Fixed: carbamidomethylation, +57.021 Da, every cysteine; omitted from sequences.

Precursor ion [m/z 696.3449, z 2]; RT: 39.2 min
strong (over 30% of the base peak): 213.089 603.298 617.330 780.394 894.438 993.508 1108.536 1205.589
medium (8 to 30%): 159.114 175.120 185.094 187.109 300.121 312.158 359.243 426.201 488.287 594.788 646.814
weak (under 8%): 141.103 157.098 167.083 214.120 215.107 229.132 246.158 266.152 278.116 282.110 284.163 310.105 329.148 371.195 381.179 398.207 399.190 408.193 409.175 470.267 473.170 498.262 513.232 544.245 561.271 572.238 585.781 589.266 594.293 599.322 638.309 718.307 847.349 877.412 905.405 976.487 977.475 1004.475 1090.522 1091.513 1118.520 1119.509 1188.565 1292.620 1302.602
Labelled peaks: internal SP-CO 157.098 | a2 159.114 | internal SP-H2O 167.083 | y1 175.120 | internal SP 185.094 | b2 187.109 | internal PD 213.089 | internal VN 214.120 | y2-NH3 229.132 | y2 246.158 | b3-H2O 266.152 | internal NY 278.116 | internal SPD-H2O 282.110 | b3 284.163 | internal SPD 300.121 | internal PDV 312.158 | internal DVN 329.148 | y3 359.243 | a4 371.195 | b4-H2O 381.179 | b4 399.190 | internal PDVN 426.201 | a5 470.267 | y4 488.287 | b5 498.262 | internal PDVNY 589.266 | b6-H2O 594.293 | y10-NH3++ 594.788 | y5-H2O 599.322 | y10++ 603.298 | y5 617.330 | y11++ 646.814 | internal PDVNYE 718.307 | y6 780.394 | y7-NH3 877.412 | y7 894.438 | y8-NH3 976.487 | y8 993.508 | y9-H2O 1090.522 | y9-NH3 1091.513 | y9 1108.536 | y10-NH3 1188.565 | y10 1205.589 | y11 1292.620
Possible identities:
1. VSPDVNYEELAR - near certain, 99%
Mods: none; Bonds covered: 11 of 11; From protein: 26S proteasome regulatory subunit 6A (PSMC3, P17980); Position in protein: 375-386; Taxon: Homo sapiens

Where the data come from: The sample analysed here came from Homo sapiens. The technique used to fragment the peptides was HCD.